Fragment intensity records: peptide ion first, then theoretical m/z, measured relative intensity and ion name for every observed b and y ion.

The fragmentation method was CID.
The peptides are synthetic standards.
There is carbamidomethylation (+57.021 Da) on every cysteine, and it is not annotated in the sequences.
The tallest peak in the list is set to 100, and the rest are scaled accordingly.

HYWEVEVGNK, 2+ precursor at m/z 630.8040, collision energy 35
261.156 2 y(2)
301.130 46 b(2)
318.177 7 y(3)
323.182 1 y(6)^2
358.164 1 b(5)^2
417.246 16 y(4)
472.219 1 b(7)^2
480.743 1 y(8)^2
487.209 5 b(3)
546.288 7 y(5)
562.275 3 y(9)^2
616.251 8 b(4)
645.357 9 y(6)
715.320 7 b(5)
774.399 19 y(7)
844.362 19 b(6)
943.431 14 b(7)
960.479 100 y(8)
1000.452 5 b(8)
1114.495 3 b(9)
1123.542 28 y(9)

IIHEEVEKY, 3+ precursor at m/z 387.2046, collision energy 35
182.081 10 y(1)
220.113 1 y(3)^2
227.175 2 b(2)
247.142 1 b(4)^2
269.647 3 y(4)^2
310.176 3 y(2)
311.663 5 b(5)^2
334.169 1 y(5)^2
361.198 2 b(6)^2
364.234 5 b(3)
398.690 1 y(6)^2
439.219 9 y(3)
467.219 33 y(7)^2
489.766 21 b(8)^2
493.277 1 b(4)
523.761 100 y(8)^2
538.287 6 y(4)
622.320 4 b(5)
667.330 1 y(5)
721.388 1 b(6)
796.372 2 y(6)
850.430 1 b(7)
933.431 1 y(7)

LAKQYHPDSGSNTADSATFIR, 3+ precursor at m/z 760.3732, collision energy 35
221.145 1 b(4)^2
288.203 3 y(2)
313.223 2 b(3)
347.698 1 y(6)^2
371.206 3 b(6)^2
405.211 2 y(7)^2
419.732 1 b(7)^2
435.271 9 y(3)
441.282 7 b(4)
477.246 16 b(8)^2
491.254 2 y(9)^2
520.762 6 b(9)^2
536.319 28 y(4)
548.275 1 y(10)^2
549.272 5 b(10)^2
592.788 7 b(11)^2
604.345 9 b(5)
607.356 20 y(5)
620.302 4 y(12)^2
649.810 51 b(12)^2
663.818 5 y(13)^2
694.388 65 y(6)
700.334 38 b(13)^2
721.331 7 y(14)^2
735.852 50 b(14)^2
741.404 100 b(6)
769.858 55 y(15)^2
793.366 39 b(15)^2
809.415 85 y(7)
836.882 15 b(16)^2
838.387 23 y(16)^2
838.457 23 b(7)
872.400 20 b(17)^2
880.452 65 y(8)
919.919 16 y(17)^2
922.924 10 b(18)^2
953.484 7 b(8)
981.500 34 y(9)
983.948 14 y(18)^2
996.458 10 b(19)^2
1047.996 12 y(19)^2
1053.000 5 b(20)^2
1083.514 4 y(20)^2
1095.543 12 y(10)
1097.537 4 b(10)
1182.575 5 y(11)
1184.569 2 b(11)
1239.596 4 y(12)
1298.612 6 b(12)
1326.628 9 y(13)
1399.660 1 b(13)
1441.655 2 y(14)
1538.708 3 y(15)
1585.724 1 b(15)
1672.756 1 b(16)

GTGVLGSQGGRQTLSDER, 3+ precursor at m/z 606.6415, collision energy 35
175.119 1 y(1)
210.098 1 y(3)^2
216.098 1 b(3)
253.614 1 y(4)^2
304.162 10 y(2)
310.156 1 y(5)^2
315.166 7 b(4)
360.680 1 y(6)^2
419.188 2 y(3)
424.709 1 y(7)^2
428.250 9 b(5)
485.757 4 b(11)^2
502.760 2 y(8)^2
506.221 20 y(4)
531.270 3 y(9)^2
549.786 4 b(12)^2
559.781 9 y(10)^2
572.304 1 b(7)
600.310 1 b(13)^2
619.305 8 y(5)
623.810 3 y(11)^2
656.852 29 b(14)^2
667.326 13 y(12)^2
695.837 100 y(13)^2
700.362 6 b(8)
700.368 6 b(15)^2
720.352 3 y(6)
752.379 100 y(14)^2
757.882 13 b(16)^2
801.913 4 y(15)^2
814.405 1 b(10)
822.403 1 b(17)^2
830.424 22 y(16)^2
848.411 3 y(7)
880.948 1 y(17)^2
970.506 1 b(11)
1098.565 1 b(12)
1118.555 1 y(10)
1199.613 1 b(13)
1503.751 1 y(14)

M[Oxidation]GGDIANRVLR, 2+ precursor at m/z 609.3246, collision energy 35
175.119 3 y(1)
205.064 1 b(2)
262.086 1 b(3)
288.203 2 y(2)
329.211 1 y(5)^2
364.730 1 y(6)^2
377.113 4 b(4)
387.271 3 y(3)
416.193 1 b(8)^2
421.272 100 y(7)^2
465.727 1 b(9)^2
478.785 2 y(8)^2
490.197 2 b(5)
507.296 3 y(9)^2
522.269 1 b(10)^2
535.807 4 y(10)^2
543.373 2 y(4)
561.234 2 b(6)
657.415 1 y(5)
675.277 1 b(7)
728.453 1 y(6)
831.378 2 b(8)
841.537 4 y(7)
930.446 3 b(9)
956.564 1 y(8)
1013.585 1 y(9)
1043.530 14 b(10)
1070.607 1 y(10)

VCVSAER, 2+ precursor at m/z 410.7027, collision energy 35
175.119 2 y(1)
231.619 1 y(4)^2
260.106 48 b(2)
304.162 2 y(2)
359.175 17 b(3)
361.169 14 y(6)^2
375.199 5 y(3)
446.207 2 b(4)
462.231 43 y(4)
517.244 1 b(5)
561.299 100 y(5)
646.286 2 b(6)
721.330 6 y(6)

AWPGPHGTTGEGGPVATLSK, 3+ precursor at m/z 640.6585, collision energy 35
234.145 1 y(2)
258.124 9 b(2)
260.160 1 y(5)^2
347.229 1 y(3)
352.169 1 b(7)^2
355.176 1 b(3)
358.221 1 y(7)^2
386.732 1 y(8)^2
402.693 1 b(8)^2
412.198 1 b(4)
415.243 1 y(9)^2
448.277 1 y(4)
453.217 1 b(9)^2
479.764 1 y(10)^2
481.728 1 b(10)^2
508.275 1 y(11)^2
509.251 1 b(5)
519.314 1 y(5)
546.249 1 b(11)^2
574.760 1 b(12)^2
603.270 3 b(13)^2
609.322 1 y(13)^2
618.382 1 y(6)
651.797 1 b(14)^2
701.331 1 b(15)^2
703.331 1 b(7)
706.362 1 y(15)^2
715.435 2 y(7)
736.849 1 b(16)^2
772.456 1 y(8)
783.400 2 y(17)^2
787.373 1 b(17)^2
804.379 1 b(8)
829.478 1 y(9)
831.926 100 y(18)^2
843.915 1 b(18)^2
887.431 1 b(19)^2
905.426 1 b(9)
958.520 1 y(10)
962.448 1 b(10)
1015.542 1 y(11)
1091.490 1 b(11)
1116.589 1 y(12)
1148.512 1 b(12)
1205.533 1 b(13)
1217.637 1 y(13)
1274.659 1 y(14)